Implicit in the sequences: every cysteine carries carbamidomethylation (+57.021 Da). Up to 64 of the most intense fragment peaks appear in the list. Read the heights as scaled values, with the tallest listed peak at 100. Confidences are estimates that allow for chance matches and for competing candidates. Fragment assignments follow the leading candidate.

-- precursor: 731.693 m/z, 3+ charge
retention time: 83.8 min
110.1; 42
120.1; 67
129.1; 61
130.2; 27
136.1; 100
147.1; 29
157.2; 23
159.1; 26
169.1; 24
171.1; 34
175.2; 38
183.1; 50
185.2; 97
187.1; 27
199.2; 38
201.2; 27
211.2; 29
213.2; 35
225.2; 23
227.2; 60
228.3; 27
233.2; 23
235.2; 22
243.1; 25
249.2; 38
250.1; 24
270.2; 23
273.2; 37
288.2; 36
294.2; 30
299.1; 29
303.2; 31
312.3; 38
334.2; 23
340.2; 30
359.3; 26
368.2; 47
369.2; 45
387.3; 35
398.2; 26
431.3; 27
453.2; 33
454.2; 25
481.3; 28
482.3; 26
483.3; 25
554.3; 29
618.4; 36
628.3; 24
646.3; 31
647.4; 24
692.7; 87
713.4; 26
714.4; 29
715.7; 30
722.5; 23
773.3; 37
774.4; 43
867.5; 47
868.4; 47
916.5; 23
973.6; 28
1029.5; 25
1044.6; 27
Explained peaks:
175.2,y1 +R
303.2,y3 +GA
431.3,y4 +K
618.4,y18+++
213.2,b1 +[Delta:H(2)C(2)]-W
398.2,b3 +QG
157.2,y1-H2O
185.2,a1
110.1,imm. H
159.1,imm. W
Leading candidate: [Delta:H(2)C(2)]-WQGGHQTTADIISEPDKGAR (speculative); or GEM[Oxidation]QQTVFGILGINEQEQR (speculative)
The fragments do not clearly separate these candidates.

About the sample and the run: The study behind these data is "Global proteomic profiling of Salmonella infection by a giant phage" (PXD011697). Sample conditions: organism: Salmonella enterica serovar Typhimurium; material: cells; medium: M9CA medium with glucose. The peptides result from digestion with trypsin. Acquired on Orbitrap Fusion Lumos. Low-resolution MS/MS; allow 0.5 m/z on fragment masses.